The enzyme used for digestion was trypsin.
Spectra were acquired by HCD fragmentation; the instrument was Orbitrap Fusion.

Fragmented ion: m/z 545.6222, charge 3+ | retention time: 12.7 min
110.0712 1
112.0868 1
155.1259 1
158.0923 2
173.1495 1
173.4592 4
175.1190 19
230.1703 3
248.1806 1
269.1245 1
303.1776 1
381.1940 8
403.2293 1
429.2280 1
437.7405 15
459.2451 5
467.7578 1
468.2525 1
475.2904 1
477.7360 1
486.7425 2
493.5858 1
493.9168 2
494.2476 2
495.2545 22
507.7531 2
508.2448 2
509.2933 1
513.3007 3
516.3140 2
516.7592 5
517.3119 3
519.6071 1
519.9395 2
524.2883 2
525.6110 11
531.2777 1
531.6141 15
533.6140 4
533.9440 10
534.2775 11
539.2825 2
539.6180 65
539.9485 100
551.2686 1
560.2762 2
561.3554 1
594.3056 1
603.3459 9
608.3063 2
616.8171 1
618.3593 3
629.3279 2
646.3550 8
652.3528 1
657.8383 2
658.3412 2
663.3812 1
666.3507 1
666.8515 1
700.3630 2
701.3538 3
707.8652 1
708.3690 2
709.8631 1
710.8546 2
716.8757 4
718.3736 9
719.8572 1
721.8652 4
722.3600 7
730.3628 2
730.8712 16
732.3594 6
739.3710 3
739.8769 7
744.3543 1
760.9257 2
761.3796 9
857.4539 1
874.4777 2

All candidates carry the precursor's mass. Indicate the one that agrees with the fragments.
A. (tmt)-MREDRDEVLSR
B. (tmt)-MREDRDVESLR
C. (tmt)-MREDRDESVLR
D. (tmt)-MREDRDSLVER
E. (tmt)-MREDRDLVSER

Which one? D, (tmt)-MREDRDSLVER. b and y ions matched in the spectrum: 13 for A, 13 for B, 13 for C, 18 for D and 14 for E.

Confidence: very high
Annotated peaks:
112.0868 R-NH3 immonium
158.0923 y1-NH3
175.1190 y1
230.1703 cleaved tag
381.1940 b4(2+)
403.2293 y3
429.2280 y7-NH3(2+)
437.7405 y7(2+)
459.2451 b5(2+)
486.7425 y8-NH3(2+)
495.2545 y8(2+)
507.7531 b6-H2O(2+)
508.2448 b6-NH3(2+)
516.3140 y4
516.7592 b6(2+)
517.3119 b2
539.6180 precursor-H2O(3+)
539.9485 precursor-NH3(3+)
551.2686 b7-H2O(2+)
560.2762 b7(2+)
603.3459 y5
608.3063 b8-NH3(2+)
616.8171 b8(2+)
618.3593 a3
629.3279 b3-NH3
646.3550 b3
657.8383 b9-NH3(2+)
658.3412 b9-NH3(2+)+i
666.3507 b9(2+)
666.8515 b9(2+)+i
700.3630 y6-H2O
718.3736 y6
721.8652 b10-H2O(2+)
722.3600 b10-NH3(2+)
730.8712 b10(2+)
744.3543 b4-NH3
761.3796 b4
857.4539 y7-NH3
874.4777 y7